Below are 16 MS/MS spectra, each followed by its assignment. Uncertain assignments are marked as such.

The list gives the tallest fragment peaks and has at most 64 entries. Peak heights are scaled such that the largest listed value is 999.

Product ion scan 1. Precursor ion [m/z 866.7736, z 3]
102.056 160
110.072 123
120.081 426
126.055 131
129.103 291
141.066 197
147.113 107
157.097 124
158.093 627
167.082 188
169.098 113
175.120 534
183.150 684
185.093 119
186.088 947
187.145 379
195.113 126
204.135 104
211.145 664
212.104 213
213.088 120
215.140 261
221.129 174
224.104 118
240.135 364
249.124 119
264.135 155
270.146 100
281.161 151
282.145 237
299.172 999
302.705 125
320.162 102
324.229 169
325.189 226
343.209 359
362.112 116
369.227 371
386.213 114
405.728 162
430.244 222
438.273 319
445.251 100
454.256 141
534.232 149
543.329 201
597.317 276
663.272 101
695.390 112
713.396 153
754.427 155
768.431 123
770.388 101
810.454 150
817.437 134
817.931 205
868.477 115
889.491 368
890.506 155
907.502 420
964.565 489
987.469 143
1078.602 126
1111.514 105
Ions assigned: y_1 +R (175.120), y_3 +PA (343.209), y_4 +S (430.244), y_7 +PSV (713.396), y_8 +P (810.454), y_8^2+ (405.728), y_9 +P (907.502), y_9^2+ (454.256), b_2 +NA (186.088), b_3 +I (299.172), y_7-H2O (695.390), y_9-H2O (889.491), y_9-H2O^2+ (445.251), b_3-H2O (281.161), b_3-NH3 (282.145), a_2 (158.093), internal-PAT (270.146), internal-IPI (324.229), internal-INP (325.189), internal-S(ph)PP (362.112), internal-PIIN (438.273)
Best hit: NAIPIINPATGITM(ox)TS(ph)PPPSVSPAR
Confidence in the match: weak, 60%
Could also be: NAIPIINPATGITM(ox)T(ph)SPPPSVSPAR - very weak, 15%; NAIPIINPATGIT(ph)M(ox)TSPPPSVSPAR - very weak, 10%
Protein: Uncharacterized protein (NCU01559, Q1K4Y0); Measured neutral mass: 2597.299 Da

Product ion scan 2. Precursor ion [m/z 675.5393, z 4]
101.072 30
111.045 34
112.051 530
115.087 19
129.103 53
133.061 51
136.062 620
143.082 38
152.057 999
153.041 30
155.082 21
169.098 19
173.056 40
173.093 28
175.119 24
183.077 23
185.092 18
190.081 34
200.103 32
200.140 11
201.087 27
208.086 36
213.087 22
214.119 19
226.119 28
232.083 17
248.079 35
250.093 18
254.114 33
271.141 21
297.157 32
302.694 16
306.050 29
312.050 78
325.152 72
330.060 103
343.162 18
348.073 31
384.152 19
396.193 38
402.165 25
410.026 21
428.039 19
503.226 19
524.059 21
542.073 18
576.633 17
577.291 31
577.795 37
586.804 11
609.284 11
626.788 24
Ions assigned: y_1 +N (133.061), y_2 +G (190.081), y_4 +PD (402.165), b_2 +EA (201.087), b_4 +AA (343.162), y_2-NH3 (173.056), y_4-H2O (384.152), b_2-H2O (183.077), b_3-H2O (254.114), b_4-H2O (325.152), b_5-H2O (396.193), a_2 (173.093), immonium Q (101.072)
Best hit: EAAAAAQAGTPTTSHSHQEINGS(ph)PDGN
Confidence in the match: very weak, 30%
Could also be: EAAAAAQAGT(ph)PTTSHSHQEINGSPDGN - very weak, 15%; EAAAAAQAGTPTTSHS(ph)HQEINGSPDGN - very weak, 5%; EAAAAAQAGTPTTS(ph)HSHQEINGSPDGN - very weak, 5%
Measured neutral mass: 2698.128 Da

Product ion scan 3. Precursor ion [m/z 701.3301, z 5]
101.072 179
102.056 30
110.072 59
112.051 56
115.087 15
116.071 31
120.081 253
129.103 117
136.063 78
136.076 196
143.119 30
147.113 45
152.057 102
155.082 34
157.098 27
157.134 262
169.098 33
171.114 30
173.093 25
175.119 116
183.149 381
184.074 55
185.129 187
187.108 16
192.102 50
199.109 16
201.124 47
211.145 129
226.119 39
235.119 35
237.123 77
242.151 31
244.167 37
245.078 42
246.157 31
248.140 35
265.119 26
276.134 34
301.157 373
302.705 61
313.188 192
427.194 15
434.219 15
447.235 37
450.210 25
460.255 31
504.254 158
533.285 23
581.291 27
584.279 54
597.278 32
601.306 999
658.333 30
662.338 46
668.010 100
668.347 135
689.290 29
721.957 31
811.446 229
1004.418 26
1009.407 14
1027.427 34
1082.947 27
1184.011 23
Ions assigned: y_1 +R (175.119), y_2 +A (246.157), y_4 +SN (447.235), y_5 +G (504.254), y_6 +P (601.306), y_6^2+ (301.157), y_8 +PI (811.446), b_2 +AI (185.129), b_3 +Q (313.188), b_4 +F (460.255), y_6-NH3 (584.279), a_2 (157.134), internal-PG (155.082), internal-PA (169.098), internal-TP-CO (171.114), internal-PI-CO (183.149), internal-TP (199.109), internal-PI (211.145), internal-PH (235.119), internal-IQ (242.151), internal-DE (245.078), internal-QF-CO (248.140), internal-QF (276.134), internal-THST (427.194), internal-PHAAG (434.219), immonium Q (101.072), immonium E (102.056), immonium H (110.072), immonium F (120.081)
Best hit: AIQFGFDES(ph)PAITHSTPHAAGS(ph)VPIPIPGSNAR
Confidence in the match: very weak, 35%
Could also be: AIQFGFDES(ph)PAITHST(ph)PHAAGSVPIPIPGSNAR - very weak, 15%; AIQFGFDESPAITHST(ph)PHAAGS(ph)VPIPIPGSNAR - very weak, 10%; AIQFGFDES(ph)PAITHS(ph)TPHAAGSVPIPIPGSNAR - very weak, 5%
Measured neutral mass: 3501.614 Da

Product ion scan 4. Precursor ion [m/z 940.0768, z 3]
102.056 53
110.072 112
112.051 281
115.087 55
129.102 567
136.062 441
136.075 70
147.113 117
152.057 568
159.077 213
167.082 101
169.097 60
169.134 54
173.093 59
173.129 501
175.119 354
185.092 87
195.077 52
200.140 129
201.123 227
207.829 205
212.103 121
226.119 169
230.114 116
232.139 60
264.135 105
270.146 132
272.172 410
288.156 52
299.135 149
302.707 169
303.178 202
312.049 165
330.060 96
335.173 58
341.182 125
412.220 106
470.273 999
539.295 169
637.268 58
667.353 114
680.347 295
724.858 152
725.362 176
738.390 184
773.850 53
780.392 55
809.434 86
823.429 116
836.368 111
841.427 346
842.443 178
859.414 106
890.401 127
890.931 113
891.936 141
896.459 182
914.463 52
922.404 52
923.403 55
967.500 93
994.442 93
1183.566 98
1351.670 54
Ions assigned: y_1 +R (175.119), y_4 +PPT (470.273), y_5 +S(ph) (637.268), y_7 +AQ (836.368), y_9 +SA (994.442), y_15^2+ (773.850), b_2 +SI (201.123), b_3 +S (288.156), y_5-H3PO4 (539.295), y_6-H3PO4 (667.353), y_7-H3PO4 (738.390), y_8-H3PO4 (809.434), y_9-H3PO4 (896.459), y_10-H3PO4 (967.500), y_12-H3PO4 (1183.566), y_14-H3PO4 (1351.670), y_15-H3PO4^2+ (724.858), b_3-H2O (270.146), b_4-H2O (341.182), b_5-H2O (412.220), a_2 (173.129), internal-SAA-H2O (212.103), internal-SAA (230.114), immonium E (102.056), y_15-H3PO4^2+ 13C (725.362)
Best hit: SISAASAESSTIS(ph)PPASEASAAQS(ph)PPTR
Confidence in the match: very weak, 25%
Could also be: SIS(ph)AASAESSTISPPASEASAAQS(ph)PPTR - very weak, 25%; SISAAS(ph)AESSTISPPASEASAAQS(ph)PPTR - very weak, 15%; SISAASAES(ph)STISPPASEASAAQS(ph)PPTR - very weak, 10%
Measured neutral mass: 2817.209 Da

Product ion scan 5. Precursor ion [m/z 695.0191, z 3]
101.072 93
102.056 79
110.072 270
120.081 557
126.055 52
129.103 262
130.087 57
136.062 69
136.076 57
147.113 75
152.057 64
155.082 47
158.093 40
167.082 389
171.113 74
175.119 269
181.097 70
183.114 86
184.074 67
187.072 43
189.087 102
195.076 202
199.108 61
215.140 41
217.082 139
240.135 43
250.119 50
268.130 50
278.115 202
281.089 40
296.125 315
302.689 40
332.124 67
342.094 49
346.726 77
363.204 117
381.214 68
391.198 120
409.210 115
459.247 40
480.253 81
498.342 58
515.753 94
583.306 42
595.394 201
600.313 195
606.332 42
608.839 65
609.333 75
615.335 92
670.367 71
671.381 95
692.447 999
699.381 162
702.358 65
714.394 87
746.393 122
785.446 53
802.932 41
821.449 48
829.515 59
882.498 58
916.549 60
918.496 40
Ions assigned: y_1 +R (175.119), y_4 +PLL (498.342), y_5 +P (595.394), y_6 +P (692.447), y_6^2+ (346.726), y_7 +H (829.515), y_8 +S (916.549), y_13^2+ (746.393), y_14^2+ +L (802.932), b_2 +IS(ph) (281.089), y_1-NH3 (158.093), y_12-NH3^2+ (702.358), y_13-CH4SO^2+ (714.394), b_2-H3PO4 (183.114), b_4-H3PO4 (381.214), b_8-H3PO4 (821.449), immonium Q (101.072), immonium H (110.072)
Best hit: IS(ph)PTLAQQTM(ox)SHPPPLLR
Confidence in the match: strong, 95%
Elemental formula: C88H148N25O29PS; Backbone bonds with an ion: 9 of 17; Protein: WD repeat protein (NCU06039, Q7S4E6); Measured neutral mass: 2082.035 Da

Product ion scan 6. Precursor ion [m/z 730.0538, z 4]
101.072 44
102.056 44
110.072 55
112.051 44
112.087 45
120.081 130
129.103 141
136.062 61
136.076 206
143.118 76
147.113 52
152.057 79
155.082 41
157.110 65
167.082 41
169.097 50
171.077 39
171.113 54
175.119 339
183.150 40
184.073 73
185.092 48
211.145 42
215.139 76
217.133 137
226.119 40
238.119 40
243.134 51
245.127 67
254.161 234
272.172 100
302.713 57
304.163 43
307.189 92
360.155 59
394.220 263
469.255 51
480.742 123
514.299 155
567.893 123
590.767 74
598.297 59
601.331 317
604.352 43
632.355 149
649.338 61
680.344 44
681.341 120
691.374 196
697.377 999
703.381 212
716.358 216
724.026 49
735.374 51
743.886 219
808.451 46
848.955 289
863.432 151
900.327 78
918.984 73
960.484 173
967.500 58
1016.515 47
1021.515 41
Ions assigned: no ion series assigned
Best hit: no reliable match
Measured neutral mass: 2916.186 Da

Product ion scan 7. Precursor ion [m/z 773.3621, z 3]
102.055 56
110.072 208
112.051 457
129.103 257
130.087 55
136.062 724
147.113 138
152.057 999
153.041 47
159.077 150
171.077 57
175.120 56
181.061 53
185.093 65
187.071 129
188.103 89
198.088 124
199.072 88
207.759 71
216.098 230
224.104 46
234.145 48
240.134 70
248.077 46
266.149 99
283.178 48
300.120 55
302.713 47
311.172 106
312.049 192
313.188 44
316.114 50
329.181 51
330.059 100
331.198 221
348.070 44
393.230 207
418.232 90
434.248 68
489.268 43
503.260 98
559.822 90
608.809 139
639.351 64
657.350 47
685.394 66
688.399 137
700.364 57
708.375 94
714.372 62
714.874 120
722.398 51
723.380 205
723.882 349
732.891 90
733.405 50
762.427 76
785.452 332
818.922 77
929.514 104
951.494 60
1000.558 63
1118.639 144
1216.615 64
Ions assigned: y_1 +K (147.113), y_6 (688.399), b_2^2+ +KK (129.103), y_1-NH3 (130.087), immonium E (102.055)
Best hit: KKNNGDDGESNDQDLDDLVVK
Confidence in the match: weak, 60%
Measured neutral mass: 2317.064 Da

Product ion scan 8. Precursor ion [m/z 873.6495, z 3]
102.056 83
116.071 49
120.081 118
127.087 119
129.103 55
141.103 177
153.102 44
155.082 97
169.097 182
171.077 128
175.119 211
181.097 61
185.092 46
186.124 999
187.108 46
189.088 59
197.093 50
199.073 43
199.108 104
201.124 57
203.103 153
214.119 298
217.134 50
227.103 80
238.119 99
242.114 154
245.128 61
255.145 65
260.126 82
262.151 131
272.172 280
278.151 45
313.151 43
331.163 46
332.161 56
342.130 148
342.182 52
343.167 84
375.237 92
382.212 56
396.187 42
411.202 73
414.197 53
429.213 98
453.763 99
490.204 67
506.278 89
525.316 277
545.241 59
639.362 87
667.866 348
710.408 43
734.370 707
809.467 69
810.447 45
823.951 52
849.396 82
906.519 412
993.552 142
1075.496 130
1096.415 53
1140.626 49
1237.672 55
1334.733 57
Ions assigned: no ion series assigned
Best hit: not identified
Measured neutral mass: 2617.927 Da

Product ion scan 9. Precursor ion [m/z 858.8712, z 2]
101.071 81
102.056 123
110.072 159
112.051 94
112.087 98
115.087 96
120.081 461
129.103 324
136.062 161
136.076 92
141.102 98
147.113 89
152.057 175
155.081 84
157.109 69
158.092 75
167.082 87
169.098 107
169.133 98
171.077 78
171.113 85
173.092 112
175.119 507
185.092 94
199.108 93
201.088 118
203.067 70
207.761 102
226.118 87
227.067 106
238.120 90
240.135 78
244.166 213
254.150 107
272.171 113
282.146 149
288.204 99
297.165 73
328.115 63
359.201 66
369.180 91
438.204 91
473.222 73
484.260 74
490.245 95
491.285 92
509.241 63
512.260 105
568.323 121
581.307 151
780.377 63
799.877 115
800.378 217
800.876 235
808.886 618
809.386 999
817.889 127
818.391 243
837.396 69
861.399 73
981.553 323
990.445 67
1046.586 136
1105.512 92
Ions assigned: y_1 +R (175.119), y_4 +PPD (484.260), y_5 +P (581.307), y_1-H2O (157.109), y_1-NH3 (158.092), immonium E (102.056), immonium H (110.072), immonium R-NH3 (112.087), immonium Y (136.076)
Best hit: T(ph)NSYHENPLPPPDR
Confidence in the match: very weak, 25%
Could also be: TNSY(ph)HENPLPPPDR - very weak, 15%; TNS(ph)YHENPLPPPDR - very weak, 5%
Measured neutral mass: 1715.728 Da

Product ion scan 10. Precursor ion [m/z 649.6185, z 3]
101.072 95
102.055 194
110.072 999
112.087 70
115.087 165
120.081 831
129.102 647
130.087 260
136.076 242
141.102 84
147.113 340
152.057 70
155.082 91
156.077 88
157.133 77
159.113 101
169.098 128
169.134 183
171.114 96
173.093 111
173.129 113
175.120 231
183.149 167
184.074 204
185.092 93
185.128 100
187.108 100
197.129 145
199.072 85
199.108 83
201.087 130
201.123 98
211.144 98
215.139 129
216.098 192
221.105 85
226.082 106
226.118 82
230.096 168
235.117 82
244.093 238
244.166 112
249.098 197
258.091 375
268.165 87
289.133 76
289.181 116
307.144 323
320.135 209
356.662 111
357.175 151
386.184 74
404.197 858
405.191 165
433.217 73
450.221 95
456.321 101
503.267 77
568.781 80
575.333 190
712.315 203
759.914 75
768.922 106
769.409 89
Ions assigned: no ion series assigned
Best hit: unidentified
Measured neutral mass: 1945.834 Da

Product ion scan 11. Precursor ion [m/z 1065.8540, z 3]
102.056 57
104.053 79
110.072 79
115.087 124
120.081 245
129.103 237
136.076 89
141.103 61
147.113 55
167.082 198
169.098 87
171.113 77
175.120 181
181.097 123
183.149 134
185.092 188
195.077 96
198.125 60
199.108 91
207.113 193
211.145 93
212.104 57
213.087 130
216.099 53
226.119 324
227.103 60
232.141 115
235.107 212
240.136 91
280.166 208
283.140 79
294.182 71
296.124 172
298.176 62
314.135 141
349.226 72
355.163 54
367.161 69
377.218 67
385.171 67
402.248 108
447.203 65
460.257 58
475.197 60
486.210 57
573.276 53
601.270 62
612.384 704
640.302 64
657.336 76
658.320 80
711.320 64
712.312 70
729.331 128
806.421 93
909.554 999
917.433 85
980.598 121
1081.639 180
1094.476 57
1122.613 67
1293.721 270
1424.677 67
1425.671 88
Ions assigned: no ion series assigned
Best hit: unknown
Measured neutral mass: 3194.540 Da

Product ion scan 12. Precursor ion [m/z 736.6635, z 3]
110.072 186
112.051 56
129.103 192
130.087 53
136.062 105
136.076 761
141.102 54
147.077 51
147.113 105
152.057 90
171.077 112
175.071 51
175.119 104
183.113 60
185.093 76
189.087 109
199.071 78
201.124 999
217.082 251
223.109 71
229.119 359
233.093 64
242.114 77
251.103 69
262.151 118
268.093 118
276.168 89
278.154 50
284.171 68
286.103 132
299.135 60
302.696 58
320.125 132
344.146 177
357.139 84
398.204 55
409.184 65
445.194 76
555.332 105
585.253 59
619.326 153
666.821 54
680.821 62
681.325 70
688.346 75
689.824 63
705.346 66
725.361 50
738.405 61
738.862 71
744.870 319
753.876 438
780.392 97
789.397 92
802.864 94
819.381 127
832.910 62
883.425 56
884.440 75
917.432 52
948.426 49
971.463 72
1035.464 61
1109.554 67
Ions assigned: no ion series assigned
Best hit: no peptide assigned
Measured neutral mass: 2206.969 Da

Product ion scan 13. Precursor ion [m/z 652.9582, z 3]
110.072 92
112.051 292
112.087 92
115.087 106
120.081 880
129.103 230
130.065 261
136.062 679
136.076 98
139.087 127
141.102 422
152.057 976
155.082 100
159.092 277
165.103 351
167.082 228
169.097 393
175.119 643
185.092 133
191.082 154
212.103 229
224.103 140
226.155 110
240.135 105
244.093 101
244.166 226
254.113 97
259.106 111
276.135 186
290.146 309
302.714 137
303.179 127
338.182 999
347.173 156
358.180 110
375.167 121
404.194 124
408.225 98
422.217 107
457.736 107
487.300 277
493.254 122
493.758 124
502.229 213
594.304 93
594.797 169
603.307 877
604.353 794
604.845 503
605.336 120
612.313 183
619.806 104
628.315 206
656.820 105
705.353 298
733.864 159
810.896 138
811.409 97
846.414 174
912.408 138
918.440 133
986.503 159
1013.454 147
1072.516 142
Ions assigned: no ion series assigned
Best hit: not identified
Measured neutral mass: 1955.853 Da

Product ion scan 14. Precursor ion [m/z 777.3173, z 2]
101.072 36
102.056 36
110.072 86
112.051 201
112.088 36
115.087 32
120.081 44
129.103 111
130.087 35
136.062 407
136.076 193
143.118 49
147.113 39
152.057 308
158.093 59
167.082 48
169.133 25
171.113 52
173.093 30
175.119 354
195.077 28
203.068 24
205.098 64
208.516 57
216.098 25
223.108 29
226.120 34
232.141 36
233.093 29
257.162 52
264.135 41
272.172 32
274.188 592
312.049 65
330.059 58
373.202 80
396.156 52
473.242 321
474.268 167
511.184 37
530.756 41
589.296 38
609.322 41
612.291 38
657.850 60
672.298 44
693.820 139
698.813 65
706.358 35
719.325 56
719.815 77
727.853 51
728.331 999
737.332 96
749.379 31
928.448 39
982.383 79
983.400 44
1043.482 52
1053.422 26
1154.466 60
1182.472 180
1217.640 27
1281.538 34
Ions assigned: y_1 +R (175.119), y_2 +V (274.188), y_4 +AE (474.268), y_5 +D (589.296), y_6^2+ +R (373.202), y_8^2+ +AE (473.242), y_9^2+ +D (530.756), y_10^2+ +Y (612.291), y_11^2+ +Y (693.820), y_1-NH3 (158.093), y_2-NH3 (257.162), y_8-NH3 (928.448), y_9-NH3 (1043.482), b_2-H3PO4 (233.093), b_3-H3PO4 (396.156), b_4-H3PO4 (511.184), b_8-H3PO4 (982.383), b_9-H3PO4 (1053.422), b_10-H3PO4 (1182.472), b_11-H3PO4 (1281.538), parent-H3PO4^2+ (728.331), immonium E (102.056), immonium R-NH3 (112.088), immonium Y (136.076)
Best hit: S(ph)YYDAERDAEVR
Confidence in the match: strong, 95%
Elemental formula: C62H93N18O27P; Backbone bonds with an ion: 9 of 11; Protein: DUF3824 domain-containing protein (NCU08957, Q7S799); Measured neutral mass: 1552.620 Da

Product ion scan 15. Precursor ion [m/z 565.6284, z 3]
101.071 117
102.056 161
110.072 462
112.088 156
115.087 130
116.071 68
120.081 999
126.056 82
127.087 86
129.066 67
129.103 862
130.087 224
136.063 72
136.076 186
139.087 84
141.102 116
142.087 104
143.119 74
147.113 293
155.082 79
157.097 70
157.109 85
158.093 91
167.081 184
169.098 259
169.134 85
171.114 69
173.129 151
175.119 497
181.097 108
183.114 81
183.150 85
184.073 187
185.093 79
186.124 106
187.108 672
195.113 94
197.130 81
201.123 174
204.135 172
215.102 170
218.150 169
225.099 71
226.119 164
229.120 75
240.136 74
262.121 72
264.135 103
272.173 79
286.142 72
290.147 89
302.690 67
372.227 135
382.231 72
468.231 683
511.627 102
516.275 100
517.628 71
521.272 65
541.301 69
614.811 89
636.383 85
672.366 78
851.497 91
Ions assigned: y_1 +R (175.119), y_2 +P (272.173), y_6 (636.383), y_1-H2O (157.109), y_1-NH3 (158.093), immonium R-NH3 (112.088)
Best hit: RTTKS(ph)PPPNPVAPPR
Confidence in the match: very weak, 25%
Measured neutral mass: 1693.863 Da

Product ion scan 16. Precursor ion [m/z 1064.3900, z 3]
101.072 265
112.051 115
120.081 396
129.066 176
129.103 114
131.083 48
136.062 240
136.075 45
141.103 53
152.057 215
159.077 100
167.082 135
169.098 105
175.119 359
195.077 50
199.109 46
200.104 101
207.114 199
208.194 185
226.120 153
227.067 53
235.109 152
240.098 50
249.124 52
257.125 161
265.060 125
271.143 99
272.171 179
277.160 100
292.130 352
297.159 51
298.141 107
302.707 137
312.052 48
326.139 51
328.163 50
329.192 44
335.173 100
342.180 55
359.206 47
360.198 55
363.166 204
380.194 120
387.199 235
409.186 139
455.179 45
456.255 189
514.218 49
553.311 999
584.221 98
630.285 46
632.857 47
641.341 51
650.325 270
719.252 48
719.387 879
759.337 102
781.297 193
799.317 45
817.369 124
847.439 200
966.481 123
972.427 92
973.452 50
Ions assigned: no ion series assigned
Best hit: unknown
Measured neutral mass: 3190.148 Da

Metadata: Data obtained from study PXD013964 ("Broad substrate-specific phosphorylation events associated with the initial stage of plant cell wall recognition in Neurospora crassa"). Sample source (organism): Neurospora crassa. Digestion was done with trypsin. MS instrument: Q Exactive.